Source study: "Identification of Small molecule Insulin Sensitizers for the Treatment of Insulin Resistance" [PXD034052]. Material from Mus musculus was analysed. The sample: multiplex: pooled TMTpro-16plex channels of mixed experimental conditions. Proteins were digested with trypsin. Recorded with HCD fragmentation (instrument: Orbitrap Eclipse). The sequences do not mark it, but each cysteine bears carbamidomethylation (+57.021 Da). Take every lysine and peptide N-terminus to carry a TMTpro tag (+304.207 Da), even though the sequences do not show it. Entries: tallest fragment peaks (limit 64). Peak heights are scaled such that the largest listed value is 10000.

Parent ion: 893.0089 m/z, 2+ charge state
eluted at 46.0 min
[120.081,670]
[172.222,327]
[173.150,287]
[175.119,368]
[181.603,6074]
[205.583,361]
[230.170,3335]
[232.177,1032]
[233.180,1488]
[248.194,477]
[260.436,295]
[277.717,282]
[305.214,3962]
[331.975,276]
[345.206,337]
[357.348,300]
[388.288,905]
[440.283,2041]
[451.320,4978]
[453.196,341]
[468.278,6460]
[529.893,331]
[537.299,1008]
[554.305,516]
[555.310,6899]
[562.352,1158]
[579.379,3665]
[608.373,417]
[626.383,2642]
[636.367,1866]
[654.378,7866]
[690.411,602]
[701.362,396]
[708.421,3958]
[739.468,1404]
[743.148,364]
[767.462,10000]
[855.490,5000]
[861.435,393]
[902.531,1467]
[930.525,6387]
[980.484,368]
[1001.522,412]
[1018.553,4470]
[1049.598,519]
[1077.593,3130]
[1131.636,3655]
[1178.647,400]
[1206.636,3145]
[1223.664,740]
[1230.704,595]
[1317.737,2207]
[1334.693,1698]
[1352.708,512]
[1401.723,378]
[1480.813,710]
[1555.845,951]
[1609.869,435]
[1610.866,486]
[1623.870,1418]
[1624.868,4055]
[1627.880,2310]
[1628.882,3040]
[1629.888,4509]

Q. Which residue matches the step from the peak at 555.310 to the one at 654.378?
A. Spacing 99.068 -> valine (V), residue mass 99.068.

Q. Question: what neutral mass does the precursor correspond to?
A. The expression (m/z − 1.00728) × 2 evaluates to 1784.003 Da.

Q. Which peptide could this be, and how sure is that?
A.
1) YSVLYFEQK	99%

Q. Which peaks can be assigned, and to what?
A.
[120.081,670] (imm F)
[172.222,327] (?)
[173.150,287] (?)
[175.119,368] (?)
[181.603,6074] (?)
[205.583,361] (?)
[230.170,3335] (?)
[232.177,1032] (?)
[233.180,1488] (?)
[248.194,477] (?)
[260.436,295] (?)
[277.717,282] (?)
[305.214,3962] (intact tag)
[331.975,276] (?)
[345.206,337] (?)
[357.348,300] (?)
[388.288,905] (?)
[440.283,2041] (a1)
[451.320,4978] (y1)
[453.196,341] (?)
[468.278,6460] (b1)
[529.893,331] (?)
[537.299,1008] (b2-H2O)
[554.305,516] (?)
[555.310,6899] (b2)
[562.352,1158] (y2-NH3)
[579.379,3665] (y2)
[608.373,417] (?)
[626.383,2642] (a3)
[636.367,1866] (b3-H2O)
[654.378,7866] (b3)
[690.411,602] (y3-H2O)
[701.362,396] (?)
[708.421,3958] (y3)
[739.468,1404] (a4)
[743.148,364] (?)
[767.462,10000] (b4)
[855.490,5000] (y4)
[861.435,393] (?)
[902.531,1467] (a5)
[930.525,6387] (b5)
[980.484,368] (?)
[1001.522,412] (y5-NH3)
[1018.553,4470] (y5)
[1049.598,519] (a6)
[1077.593,3130] (b6)
[1131.636,3655] (y6)
[1178.647,400] (a7)
[1206.636,3145] (b7)
[1223.664,740] (?)
[1230.704,595] (y7)
[1317.737,2207] (y8)
[1334.693,1698] (b8)
[1352.708,512] (?)
[1401.723,378] (?)
[1480.813,710] (?)
[1555.845,951] (?)
[1609.869,435] (?)
[1610.866,486] (?)
[1623.870,1418] (?)
[1624.868,4055] (?)
[1627.880,2310] (?)
[1628.882,3040] (?)
[1629.888,4509] (?)

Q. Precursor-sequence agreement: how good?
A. The mass error is +1.5 ppm, as the calculated m/z is 893.0076.

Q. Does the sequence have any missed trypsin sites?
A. Missed sites: 0.

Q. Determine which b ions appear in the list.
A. b1, b2, b3, b4, b5, b6, b7 and b8.